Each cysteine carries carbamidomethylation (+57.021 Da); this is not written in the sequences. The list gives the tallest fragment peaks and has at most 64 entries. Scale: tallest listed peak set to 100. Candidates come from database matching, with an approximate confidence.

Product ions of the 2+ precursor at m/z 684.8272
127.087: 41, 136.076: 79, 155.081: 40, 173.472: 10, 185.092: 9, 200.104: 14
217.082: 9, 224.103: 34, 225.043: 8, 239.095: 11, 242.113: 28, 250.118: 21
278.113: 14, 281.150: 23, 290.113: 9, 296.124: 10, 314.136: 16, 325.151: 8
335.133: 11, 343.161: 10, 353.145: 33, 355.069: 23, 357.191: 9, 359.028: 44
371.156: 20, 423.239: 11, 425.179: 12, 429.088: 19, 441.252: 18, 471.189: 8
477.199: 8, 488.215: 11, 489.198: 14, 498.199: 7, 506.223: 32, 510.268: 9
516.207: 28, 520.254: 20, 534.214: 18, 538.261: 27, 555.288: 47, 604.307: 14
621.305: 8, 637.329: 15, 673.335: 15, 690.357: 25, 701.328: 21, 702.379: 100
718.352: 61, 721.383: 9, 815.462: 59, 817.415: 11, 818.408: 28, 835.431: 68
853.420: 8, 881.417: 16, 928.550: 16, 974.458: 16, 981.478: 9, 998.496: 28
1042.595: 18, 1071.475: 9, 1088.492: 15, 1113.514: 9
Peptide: GPSEYPTK(gg)NYV
Probability correct: 99%
Mods: a diglycine remnant of ubiquitin on K8
Monoisotopic mass: 1367.6357 Da
Mass error: +3.0 ppm
Intensity explained: 50%
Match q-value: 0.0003
Protein match: Claudin-6 (Cldn6, Q9Z262)
Taxon: Mus musculus
Measured neutral mass: 1367.640 Da
Residues the ladder does not order: G1-P2, P6-T7, Y10-V11
Assigned peaks: 127.087: a2, 136.076: imm Y, 155.081: b2, 224.103: b3-H2O, 242.113: b3, 281.150: y2, 296.124: int(PSE-H2O), 314.136: int(PSE), 343.161: a4, 353.145: b4-H2O, 371.156: b4, 477.199: int(PSEY), 506.223: a5, 516.207: b5-H2O, 520.254: int(K(gg)NY), 534.214: b5, 604.307: int(YPTK(gg)), 637.329: y4, 718.352: int(PTK(gg)NY), 817.415: y6-H2O, 818.408: y6-NH3, 835.431: y6, 974.458: b8, 998.496: y7, 1071.475: b9-NH3, 1088.492: b9
Probable co-eluting peptide: GAAQNIIPASTGAAK (2+, m/z 685.38): 200.104: b3, 555.288: b6, 702.379: y8, 815.462: y9, 928.550: y10, 1042.595: y11

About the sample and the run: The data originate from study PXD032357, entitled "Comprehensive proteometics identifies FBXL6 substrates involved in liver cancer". Source species: Mus musculus. Conditions of this sample: material: liver tissue; health: hepatocellular carcinoma. Peptides were generated by digestion with trypsin. Which instrument and fragmentation? Orbitrap Fusion and HCD.